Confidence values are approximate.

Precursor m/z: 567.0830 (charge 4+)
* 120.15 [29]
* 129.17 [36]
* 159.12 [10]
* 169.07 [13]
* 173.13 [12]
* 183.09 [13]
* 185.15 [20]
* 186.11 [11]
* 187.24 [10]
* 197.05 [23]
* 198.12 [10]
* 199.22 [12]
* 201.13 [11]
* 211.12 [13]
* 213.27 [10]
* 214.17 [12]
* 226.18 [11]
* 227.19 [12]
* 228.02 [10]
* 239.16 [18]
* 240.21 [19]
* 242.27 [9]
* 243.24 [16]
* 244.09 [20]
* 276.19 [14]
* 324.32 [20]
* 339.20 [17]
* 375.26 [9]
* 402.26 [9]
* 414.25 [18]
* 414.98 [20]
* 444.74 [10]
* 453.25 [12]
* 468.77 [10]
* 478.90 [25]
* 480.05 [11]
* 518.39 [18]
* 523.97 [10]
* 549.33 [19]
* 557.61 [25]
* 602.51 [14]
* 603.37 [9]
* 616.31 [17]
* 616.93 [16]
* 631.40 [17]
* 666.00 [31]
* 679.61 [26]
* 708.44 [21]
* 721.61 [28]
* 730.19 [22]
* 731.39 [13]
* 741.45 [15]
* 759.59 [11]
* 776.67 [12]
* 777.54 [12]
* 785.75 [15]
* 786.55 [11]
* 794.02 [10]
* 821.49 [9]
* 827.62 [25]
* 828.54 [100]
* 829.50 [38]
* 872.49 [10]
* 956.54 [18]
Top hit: NKPILLQQVFQKPESIINR - confident, 99%
Mods: none
Molecular formula: C103H173N29O28
Calculated monoisotopic mass: 2264.3005 Da
Precursor mass error: +1.1 ppm
Matched intensity: 33%
Cleavages seen: 9 of 18
Source protein: Translation initiation factor IF-2 (infB, P57458)
Observed mass: 2264.303 Da
Residues whose order the peaks leave open: N1-K2, P3-I4, V9-Q11, P13-E14, S15-I16, I17-R19
Assignments:
Imm-F: 120.15
b2-NH3+: 226.18
b4++: 227.19
b2+: 243.24
y3+: 402.26
y7++: 414.98
b4+: 453.25
y5+: 602.51
y11++: 666.00
b6+: 679.61
y12++: 730.19
y13++: 794.02
y7+: 828.54
y7+ iso1: 829.50
y8+: 956.54

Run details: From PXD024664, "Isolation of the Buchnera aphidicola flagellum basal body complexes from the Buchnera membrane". Sample origin: Buchnera aphidicola str. APS (Acyrthosiphon pisum). Experimental condition: strain: APS (symbiont of Acyrthosiphon pisum); material: Buchnera cells isolated from pea aphids; host: Acyrthosiphon pisum line LSR1, 4th instar. Digestion: trypsin. Instrument of acquisition: Orbitrap Fusion. The fragment scans are low resolution (about ±0.5 m/z).